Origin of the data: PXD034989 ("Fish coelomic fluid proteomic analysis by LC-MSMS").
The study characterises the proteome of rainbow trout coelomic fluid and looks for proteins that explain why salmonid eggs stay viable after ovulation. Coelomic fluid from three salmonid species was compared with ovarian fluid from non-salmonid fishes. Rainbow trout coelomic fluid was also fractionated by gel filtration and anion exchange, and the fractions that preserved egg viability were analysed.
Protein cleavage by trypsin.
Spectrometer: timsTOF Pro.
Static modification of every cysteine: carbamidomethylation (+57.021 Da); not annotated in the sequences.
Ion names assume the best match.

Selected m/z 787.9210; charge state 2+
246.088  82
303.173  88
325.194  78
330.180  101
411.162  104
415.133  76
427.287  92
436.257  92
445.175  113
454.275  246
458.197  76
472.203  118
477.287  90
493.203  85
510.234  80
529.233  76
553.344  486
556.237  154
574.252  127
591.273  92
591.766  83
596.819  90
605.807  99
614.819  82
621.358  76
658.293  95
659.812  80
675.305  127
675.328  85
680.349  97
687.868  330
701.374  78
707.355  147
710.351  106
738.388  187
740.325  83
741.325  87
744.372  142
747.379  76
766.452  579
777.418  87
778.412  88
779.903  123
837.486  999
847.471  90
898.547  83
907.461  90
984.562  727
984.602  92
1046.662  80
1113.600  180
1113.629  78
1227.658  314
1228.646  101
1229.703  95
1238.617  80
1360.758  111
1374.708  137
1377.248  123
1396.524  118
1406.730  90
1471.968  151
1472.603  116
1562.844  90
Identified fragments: [(330.180, "b3-H2O+"), (454.275, "y4+"), (553.344, "y5+"), (574.252, "b5-NH3+"), (591.273, "b5+"), (605.807, "y11-NH3++"), (687.868, "y12++"), (738.388, "y13++"), (766.452, "y7+"), (837.486, "y8+"), (984.562, "y9+"), (1113.600, "y10+"), (1227.658, "y11+"), (1374.708, "y12+")]
Plausible peptides: {"VTFNEFANVVHGLK": "99%"}
Chemical formula: C73H111N19O20 | Precursor mass error: +1.4 ppm | Explained intensity: 49% | Cleavages seen: 9 of 13 | Order not shown by the fragments: N8-V9, H11-K14